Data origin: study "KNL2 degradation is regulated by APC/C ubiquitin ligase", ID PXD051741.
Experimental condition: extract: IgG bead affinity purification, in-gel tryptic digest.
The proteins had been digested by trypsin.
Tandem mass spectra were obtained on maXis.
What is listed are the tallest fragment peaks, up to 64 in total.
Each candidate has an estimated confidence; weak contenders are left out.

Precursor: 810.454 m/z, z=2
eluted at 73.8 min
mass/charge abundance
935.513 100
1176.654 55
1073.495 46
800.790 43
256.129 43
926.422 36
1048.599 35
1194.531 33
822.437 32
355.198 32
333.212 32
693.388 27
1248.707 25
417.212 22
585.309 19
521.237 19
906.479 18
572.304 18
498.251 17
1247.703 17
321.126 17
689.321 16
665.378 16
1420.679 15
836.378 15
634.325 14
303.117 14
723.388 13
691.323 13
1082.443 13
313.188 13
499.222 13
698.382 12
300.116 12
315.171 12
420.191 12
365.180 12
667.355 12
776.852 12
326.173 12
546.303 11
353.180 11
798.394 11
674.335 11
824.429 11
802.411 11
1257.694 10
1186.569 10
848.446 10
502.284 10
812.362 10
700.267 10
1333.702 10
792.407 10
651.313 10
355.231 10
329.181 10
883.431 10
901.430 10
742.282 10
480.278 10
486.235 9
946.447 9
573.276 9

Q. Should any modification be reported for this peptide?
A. No, there is none to report.

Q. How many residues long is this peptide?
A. It has 15 residues.

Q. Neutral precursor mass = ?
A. 1618.893 Da, found by subtracting 1.00728 from the m/z and multiplying the difference by 2.

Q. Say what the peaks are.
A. y8 at 935.51, y10 at 1176.65, b3-18 at 256.13, y9 at 1048.60, y7 at 822.44, b4-18 at 355.20, y3 at 333.21, y6 at 693.39, y11 13C at 1248.71, b6 at 572.30, y11 at 1247.70, y12-17^2 at 665.38, int(AQI) at 313.19, int(QIL) at 355.23, y4 at 480.28

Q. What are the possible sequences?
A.
* TATVAQILENVFSVK - 0.99

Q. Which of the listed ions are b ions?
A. b6.

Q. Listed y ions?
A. y3, y4, y6, y7, y8, y9, y10 and y11.

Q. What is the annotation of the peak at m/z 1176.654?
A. m/z 1176.654, ion y10, the last 10 residues (QILENVFSVK), charge 1+.

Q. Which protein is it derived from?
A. Midasin (MDN1, A0A1P8AUY4), residues 3071 to 3085; number of other genes with the same peptide: 4.